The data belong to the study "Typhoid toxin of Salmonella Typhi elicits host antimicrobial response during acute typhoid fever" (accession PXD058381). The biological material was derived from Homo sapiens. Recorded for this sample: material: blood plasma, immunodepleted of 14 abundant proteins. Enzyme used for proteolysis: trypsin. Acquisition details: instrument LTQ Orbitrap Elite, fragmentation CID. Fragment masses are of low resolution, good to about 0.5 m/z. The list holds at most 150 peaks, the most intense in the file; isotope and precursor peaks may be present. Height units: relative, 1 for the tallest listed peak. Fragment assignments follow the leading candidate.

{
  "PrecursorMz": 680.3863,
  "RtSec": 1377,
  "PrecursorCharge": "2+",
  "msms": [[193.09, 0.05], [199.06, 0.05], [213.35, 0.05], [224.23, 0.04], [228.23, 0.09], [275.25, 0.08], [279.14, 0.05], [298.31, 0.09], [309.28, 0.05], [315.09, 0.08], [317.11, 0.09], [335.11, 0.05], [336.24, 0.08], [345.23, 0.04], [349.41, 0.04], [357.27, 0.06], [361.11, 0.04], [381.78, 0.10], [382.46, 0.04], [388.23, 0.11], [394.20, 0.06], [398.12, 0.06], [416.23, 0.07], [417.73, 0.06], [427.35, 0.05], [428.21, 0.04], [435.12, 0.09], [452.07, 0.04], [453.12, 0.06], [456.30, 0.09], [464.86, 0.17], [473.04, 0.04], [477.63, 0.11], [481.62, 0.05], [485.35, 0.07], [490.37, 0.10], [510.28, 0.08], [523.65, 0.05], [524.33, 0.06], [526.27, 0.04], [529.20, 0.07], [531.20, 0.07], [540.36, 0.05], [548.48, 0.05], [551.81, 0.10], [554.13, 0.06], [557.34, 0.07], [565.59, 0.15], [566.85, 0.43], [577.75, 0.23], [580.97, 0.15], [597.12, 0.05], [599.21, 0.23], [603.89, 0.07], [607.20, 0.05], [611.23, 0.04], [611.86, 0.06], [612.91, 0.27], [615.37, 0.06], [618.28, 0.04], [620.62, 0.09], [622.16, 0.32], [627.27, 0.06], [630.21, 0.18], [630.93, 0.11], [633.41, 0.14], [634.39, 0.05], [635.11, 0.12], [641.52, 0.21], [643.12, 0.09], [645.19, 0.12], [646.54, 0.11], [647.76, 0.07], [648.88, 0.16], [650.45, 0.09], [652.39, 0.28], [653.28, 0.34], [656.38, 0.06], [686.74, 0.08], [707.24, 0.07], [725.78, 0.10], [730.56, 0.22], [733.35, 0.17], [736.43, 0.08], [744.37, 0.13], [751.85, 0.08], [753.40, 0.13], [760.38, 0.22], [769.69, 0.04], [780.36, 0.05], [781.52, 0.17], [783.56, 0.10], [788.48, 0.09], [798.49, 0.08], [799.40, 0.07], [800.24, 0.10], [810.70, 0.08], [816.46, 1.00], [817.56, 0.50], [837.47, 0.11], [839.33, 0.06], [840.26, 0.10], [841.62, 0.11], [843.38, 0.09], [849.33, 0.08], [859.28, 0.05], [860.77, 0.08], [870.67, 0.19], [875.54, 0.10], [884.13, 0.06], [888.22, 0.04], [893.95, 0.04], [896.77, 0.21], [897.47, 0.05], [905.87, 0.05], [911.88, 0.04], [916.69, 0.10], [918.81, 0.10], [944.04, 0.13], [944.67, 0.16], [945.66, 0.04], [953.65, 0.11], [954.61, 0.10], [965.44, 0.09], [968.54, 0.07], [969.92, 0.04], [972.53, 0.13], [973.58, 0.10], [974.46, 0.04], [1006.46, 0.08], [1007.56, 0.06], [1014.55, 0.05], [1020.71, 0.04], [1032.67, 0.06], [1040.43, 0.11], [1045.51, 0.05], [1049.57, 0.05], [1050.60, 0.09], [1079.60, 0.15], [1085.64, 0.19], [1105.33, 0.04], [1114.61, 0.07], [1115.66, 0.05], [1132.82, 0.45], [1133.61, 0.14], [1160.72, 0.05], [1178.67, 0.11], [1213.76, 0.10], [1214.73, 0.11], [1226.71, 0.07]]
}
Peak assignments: 275.25: y2, 816.46: y7, 944.67: y8, 1132.82: y10, 566.85: y10++, 630.93: y11++, 228.23: b2, 416.23: b4, 641.52: b6, 841.62: b8, 972.53: b9, 1085.64: b10, 1213.76: b11, 798.49: y7-H2O, 622.16: y11-H2O++, 298.31: b3-NH3, 388.23: y3 or a4, 817.56: y7 M+1, 945.66: y8 M+1, 973.58: b9 M+1
Hits: {"VQSTKPSLMIQK": "near certain"}
Elemental formula: C59H106N16O18S | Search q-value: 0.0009 | Protein: Apolipoprotein B-100 (APOB, P04114) | Residues: 514-525 | Taxon: Homo sapiens | Observed mass: 1358.758 Da | Cleavage: one end was not made by the enzyme | Residues the ladder does not order: S3-T4, S7-L8